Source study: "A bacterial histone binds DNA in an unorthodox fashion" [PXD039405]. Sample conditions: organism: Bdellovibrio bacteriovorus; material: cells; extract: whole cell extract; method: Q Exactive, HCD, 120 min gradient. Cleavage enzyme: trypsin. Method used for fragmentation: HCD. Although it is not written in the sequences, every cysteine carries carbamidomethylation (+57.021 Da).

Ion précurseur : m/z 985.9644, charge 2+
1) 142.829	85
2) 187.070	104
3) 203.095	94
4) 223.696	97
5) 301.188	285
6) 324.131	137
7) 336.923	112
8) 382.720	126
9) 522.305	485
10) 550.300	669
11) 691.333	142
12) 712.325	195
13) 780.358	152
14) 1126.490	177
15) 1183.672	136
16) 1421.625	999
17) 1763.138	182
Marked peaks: y3 at 301.188 | y6 at 691.333 | y13 at 1421.625 | b5 at 550.300 | a5 at 522.305 | int(GE) at 187.070 | int(GEH) at 324.131
ID: ILGEHPGDGEFQFNEGPK 60%